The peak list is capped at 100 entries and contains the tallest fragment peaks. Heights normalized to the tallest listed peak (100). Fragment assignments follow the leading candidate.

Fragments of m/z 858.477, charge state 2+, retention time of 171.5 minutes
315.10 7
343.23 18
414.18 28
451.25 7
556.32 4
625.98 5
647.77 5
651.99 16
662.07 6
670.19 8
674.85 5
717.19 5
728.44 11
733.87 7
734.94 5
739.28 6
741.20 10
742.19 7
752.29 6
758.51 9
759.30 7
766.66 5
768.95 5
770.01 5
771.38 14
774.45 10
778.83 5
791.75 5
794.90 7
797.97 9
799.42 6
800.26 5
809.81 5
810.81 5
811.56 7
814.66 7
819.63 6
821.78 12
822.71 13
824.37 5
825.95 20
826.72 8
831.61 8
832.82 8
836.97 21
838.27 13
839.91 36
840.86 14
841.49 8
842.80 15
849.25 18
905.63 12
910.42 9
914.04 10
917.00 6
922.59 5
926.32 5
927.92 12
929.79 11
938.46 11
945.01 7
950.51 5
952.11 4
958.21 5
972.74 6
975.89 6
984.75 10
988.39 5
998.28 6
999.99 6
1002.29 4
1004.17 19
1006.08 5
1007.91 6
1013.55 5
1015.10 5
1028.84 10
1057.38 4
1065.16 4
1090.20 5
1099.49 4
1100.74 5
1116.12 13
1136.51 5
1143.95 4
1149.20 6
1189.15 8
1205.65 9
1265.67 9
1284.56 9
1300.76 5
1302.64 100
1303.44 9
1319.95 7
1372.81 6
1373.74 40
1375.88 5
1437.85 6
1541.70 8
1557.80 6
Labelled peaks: 343.23 (b1); 414.18 (b2); 451.25 (y3); 651.99 (y12^2); 938.46 (y8); 1205.65 (y11); 1265.67 (b11); 1284.56 (y12-18); 1302.64 (y12); 1303.44 (y12 13C); 1373.74 (y13)
Sequence: (tmt)-IAPPAVTGSLEFER
How sure: 0.98
Close rivals: none found
Mods: a TMT 6/10/11-plex tag on the N-terminus
Monoisotopic mass: 1714.9457 Da
From protein: Microsomal glutathione S-transferase 2 (Mgst2, A6JV75)
Species: Rattus norvegicus
Precursor neutral mass: 1714.939 Da
Residues the ladder does not order: P4-V6, T7-E11, F12-R14

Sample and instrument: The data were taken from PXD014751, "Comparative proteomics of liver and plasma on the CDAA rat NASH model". The sample under study is from Rattus norvegicus. The proteins had been digested by trypsin. Acquisition details: instrument Orbitrap Fusion Lumos, fragmentation CID. Fragments were measured at unit resolution, so match them within 0.5 m/z.